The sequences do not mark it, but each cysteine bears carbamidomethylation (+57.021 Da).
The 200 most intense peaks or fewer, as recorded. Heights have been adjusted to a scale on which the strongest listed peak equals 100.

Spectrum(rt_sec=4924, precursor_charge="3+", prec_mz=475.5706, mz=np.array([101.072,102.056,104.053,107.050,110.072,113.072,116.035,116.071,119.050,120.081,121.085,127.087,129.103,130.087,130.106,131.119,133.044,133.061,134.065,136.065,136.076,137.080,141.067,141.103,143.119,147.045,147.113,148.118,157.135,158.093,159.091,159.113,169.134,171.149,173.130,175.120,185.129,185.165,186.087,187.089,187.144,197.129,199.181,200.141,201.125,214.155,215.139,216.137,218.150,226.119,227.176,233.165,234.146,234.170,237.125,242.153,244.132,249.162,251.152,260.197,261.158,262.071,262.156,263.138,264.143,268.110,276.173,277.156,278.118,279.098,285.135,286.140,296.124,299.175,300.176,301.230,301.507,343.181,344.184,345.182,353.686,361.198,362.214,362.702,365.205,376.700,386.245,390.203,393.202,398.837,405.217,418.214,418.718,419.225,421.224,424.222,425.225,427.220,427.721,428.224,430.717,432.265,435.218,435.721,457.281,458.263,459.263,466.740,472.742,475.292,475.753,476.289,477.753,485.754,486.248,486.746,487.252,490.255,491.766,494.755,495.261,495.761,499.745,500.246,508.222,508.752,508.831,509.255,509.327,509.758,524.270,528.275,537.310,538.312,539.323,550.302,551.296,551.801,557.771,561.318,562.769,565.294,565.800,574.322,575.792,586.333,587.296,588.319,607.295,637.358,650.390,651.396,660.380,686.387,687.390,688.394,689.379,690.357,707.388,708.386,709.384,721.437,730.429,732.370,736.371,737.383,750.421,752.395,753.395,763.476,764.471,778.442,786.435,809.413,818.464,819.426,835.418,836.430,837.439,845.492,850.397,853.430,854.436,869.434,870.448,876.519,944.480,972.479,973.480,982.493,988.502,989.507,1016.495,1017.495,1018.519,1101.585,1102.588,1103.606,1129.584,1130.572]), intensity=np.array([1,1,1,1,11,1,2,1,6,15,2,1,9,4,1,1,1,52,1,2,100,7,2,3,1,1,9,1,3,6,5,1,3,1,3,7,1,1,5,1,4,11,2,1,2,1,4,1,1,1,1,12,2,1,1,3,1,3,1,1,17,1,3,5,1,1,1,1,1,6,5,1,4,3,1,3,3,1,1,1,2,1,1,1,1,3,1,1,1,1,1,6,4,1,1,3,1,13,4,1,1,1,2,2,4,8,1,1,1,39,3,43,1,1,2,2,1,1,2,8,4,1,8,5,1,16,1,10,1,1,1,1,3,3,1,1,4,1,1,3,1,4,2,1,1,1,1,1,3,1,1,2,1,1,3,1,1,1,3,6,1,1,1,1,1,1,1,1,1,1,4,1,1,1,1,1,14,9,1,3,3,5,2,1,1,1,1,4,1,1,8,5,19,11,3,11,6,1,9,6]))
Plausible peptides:
1. FHDRPVTYLYN (near certain, 99%)
Modifications: none
Monoisotopic mass: 1423.6884 Da
Error: +1.1 ppm
Intensity explained: 50%
Cleavages seen: 7 of 10
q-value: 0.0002
Precursor neutral mass: 1423.690 Da
Termini: one end was not made by the enzyme
Order not shown by the fragments: F1-H2, D3-R4, P5-V6
Matched peaks: 133.06: y1+, 296.12: y2+, 869.43: y7+, 285.14: b2+, 376.70: b6++, 853.43: b7+, 427.22: b7++, 1016.50: b8+, 508.75: b8++, 1129.58: b9+, 565.29: b9++, 116.04: y1-NH3+, 279.10: y2-NH3+, 835.42: b7-H2O+, 418.21: b7-H2O++, 499.75: b8-H2O++, 988.50: a8+, 1101.59: a9+, 169.13: internal PV-CO, 173.13: internal VT-CO, 197.13: internal PV, 201.13: internal VT, 249.16: internal YL-CO, 277.16: internal YL, 574.32: internal PVTYL, 110.07: imm H, 120.08: imm F, 136.08: imm Y, 121.09: imm F isotope, 134.07: y1+ isotope, 137.08: imm Y isotope, 286.14: b2+ isotope, 418.72: b7-H2O++ isotope, 427.72: b7++ isotope, 428.22: b7++ 2nd isotope, 500.25: b8-H2O++ isotope, 509.26: b8++ isotope, 509.76: b8++ 2nd isotope, 565.80: b9++ isotope, 854.44: b7+ isotope, 989.51: a8+ isotope, 1017.50: b8+ isotope, 1102.59: a9+ isotope

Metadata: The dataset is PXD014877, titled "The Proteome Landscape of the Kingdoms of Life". Sample details: organism: Gallus gallus; fraction: high-pH fraction 7. Peptides were produced with trypsin as the protease. Peptides were fragmented with HCD and the spectra were recorded on Q Exactive.